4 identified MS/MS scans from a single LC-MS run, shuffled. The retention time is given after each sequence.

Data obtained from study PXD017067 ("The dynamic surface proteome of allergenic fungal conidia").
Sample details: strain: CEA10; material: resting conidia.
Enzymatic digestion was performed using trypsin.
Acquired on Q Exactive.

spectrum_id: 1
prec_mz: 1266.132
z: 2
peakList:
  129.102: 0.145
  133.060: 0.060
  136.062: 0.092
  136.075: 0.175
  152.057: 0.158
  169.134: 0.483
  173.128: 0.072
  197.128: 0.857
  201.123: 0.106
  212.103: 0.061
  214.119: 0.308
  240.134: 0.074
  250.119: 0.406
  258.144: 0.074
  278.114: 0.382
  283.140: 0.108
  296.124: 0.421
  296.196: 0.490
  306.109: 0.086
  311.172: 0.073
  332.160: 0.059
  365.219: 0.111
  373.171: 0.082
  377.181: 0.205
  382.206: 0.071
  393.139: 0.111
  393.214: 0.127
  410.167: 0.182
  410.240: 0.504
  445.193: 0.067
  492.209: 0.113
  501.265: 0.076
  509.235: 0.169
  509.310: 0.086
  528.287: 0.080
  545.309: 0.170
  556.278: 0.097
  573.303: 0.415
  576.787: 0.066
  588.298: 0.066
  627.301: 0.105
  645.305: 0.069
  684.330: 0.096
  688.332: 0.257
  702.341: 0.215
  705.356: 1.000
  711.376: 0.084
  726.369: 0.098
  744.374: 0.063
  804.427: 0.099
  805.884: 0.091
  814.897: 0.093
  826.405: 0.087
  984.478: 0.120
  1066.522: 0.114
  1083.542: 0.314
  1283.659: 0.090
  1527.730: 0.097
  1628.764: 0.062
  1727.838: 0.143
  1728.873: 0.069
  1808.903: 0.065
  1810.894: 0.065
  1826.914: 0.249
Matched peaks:
ion	m/z
y(1) +N	133.06
y(2) +Y	296.12
y(3) +N	410.17
y(4) +V	509.24
y(6) +PV	705.36
y(7) +V	804.43
b(4)	373.17
b(5) +K	501.27
b(6) +S	588.30
b(7) +N	702.34
b(10) +PNA	984.48
b(11) +V	1083.54
b(13) +SL	1283.66
b(15) +ED	1527.73
b(16) +T	1628.76
b(16)++	814.90
b(17) +V	1727.84
b(18) +V	1826.91
y(2)-H2O	278.11
y(3)-NH3	393.14
y(4)-NH3	492.21
y(6)-NH3	688.33
b(7)-H2O	684.33
b(11)-NH3	1066.52
b(12)-H2O++	576.79
b(16)-H2O++	805.88
b(18)-H2O	1808.90
int VP-CO	169.13
int SL-CO	173.13
int VP	197.13
int SL	201.12
int NP	212.10
int VN	214.12
int EK-H2O	240.13
int EK	258.14
int PNA	283.14
int VVP	296.20
int VNY	377.18
int PNAV	382.21
int PVVN	410.24
int SLED	445.19
int PVVNY	573.30
immonium Y	136.08
Possible peptides:
1. SGVEKSNPNAVSLEDTVVPVVNYN [99%]
Eluted at 101.0 min

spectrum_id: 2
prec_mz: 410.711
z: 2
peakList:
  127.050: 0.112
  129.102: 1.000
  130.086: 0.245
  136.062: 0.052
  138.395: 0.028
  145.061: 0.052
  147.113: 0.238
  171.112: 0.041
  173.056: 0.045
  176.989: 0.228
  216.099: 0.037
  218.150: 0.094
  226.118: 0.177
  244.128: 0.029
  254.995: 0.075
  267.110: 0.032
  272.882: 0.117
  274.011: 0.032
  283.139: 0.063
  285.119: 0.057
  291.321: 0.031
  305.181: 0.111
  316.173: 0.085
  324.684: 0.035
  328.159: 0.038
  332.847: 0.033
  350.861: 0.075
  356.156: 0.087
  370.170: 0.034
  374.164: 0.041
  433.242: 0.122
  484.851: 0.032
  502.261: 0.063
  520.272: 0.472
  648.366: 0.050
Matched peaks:
ion	m/z
y(1) +K	147.11
y(2) +A	218.15
y(3) +S	305.18
y(5) +GA	433.24
y(6) +S	520.27
y(7) +K	648.37
y(7)++	324.68
b(2) +GD	173.06
y(1)-H2O	129.10
y(1)-NH3	130.09
y(6)-H2O	502.26
y(7)-NH3++	316.17
b(3)-H2O	283.14
b(4)-H2O	370.17
a(2)	145.06
int SGA	216.10
int DK	244.13
Possible peptides:
1. GDKSGASAK [99%]
Eluted at 51.4 min

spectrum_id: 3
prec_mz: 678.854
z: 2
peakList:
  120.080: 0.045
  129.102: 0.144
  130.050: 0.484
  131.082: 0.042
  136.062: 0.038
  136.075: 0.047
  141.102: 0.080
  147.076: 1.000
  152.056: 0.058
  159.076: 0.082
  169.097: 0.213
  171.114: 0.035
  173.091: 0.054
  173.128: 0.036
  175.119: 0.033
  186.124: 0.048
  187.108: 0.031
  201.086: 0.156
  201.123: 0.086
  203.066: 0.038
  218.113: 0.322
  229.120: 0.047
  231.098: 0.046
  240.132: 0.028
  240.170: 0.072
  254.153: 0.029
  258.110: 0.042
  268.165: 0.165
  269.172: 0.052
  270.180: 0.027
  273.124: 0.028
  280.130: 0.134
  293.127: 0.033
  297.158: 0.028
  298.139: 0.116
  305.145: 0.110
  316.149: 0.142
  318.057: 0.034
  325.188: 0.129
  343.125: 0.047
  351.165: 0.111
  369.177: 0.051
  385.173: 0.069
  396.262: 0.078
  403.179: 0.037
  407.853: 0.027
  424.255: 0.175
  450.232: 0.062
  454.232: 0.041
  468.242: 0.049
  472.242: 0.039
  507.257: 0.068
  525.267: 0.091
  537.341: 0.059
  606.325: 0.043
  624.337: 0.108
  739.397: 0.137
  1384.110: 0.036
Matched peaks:
ion	m/z
y(1) +Q	147.08
y(2) +A	218.11
y(3) +S	305.15
b(2) +EA	201.09
b(3) +P	298.14
b(4) +A	369.18
b(5) +V	468.24
b(6) +G	525.27
b(7) +V	624.34
y(1)-NH3	130.05
b(3)-H2O	280.13
b(4)-H2O	351.17
b(5)-H2O	450.23
b(6)-H2O	507.26
b(7)-H2O	606.33
a(2)	173.09
int SA-CO	131.08
int AP-CO	141.10
int SA	159.08
int AP	169.10
int AV	171.11
int IS-CO	173.13
int IS	201.12
int SD	203.07
int DI	229.12
int APA	240.13
int PAV	268.17
int GVI	270.18
int ISD	316.15
int PAVG	325.19
int SDIS	403.18
int PAVGV	424.26
int PAVGVI	537.34
Possible peptides:
1. EAPAVGVISDISAQ [99%]
Eluted at 96.3 min

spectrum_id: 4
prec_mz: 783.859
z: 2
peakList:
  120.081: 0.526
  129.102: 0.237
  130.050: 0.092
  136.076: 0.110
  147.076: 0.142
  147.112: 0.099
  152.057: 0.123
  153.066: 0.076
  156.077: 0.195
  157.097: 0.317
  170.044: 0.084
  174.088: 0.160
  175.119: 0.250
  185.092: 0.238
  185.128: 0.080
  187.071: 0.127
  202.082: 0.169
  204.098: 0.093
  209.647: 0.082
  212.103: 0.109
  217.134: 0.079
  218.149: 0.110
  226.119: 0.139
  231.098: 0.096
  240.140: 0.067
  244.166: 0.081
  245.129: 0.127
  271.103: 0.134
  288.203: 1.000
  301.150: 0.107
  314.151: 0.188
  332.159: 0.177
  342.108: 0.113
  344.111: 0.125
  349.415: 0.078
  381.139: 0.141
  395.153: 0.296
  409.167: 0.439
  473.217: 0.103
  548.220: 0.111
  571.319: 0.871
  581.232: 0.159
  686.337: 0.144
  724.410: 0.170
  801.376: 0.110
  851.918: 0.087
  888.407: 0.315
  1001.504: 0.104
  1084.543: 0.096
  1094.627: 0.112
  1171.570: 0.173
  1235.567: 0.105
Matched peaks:
ion	m/z
y(1) +R	175.12
y(2) +I	288.20
y(5) +PAD	571.32
y(6) +D	686.34
y(7) +D	801.38
y(8) +S	888.41
y(9) +I	1001.50
y(11) +SM[+15.9949]	1235.57
b(2) +SP	185.09
b(3) +F	332.16
b(3)-H2O	314.15
b(5)-H2O	548.22
a(2)	157.10
int AD	187.07
int PF-CO	217.13
int PF	245.13
immonium F	120.08
Possible peptides:
1. SPFSM[+15.9949]ISDDPADIR [99%]
Eluted at 95.2 min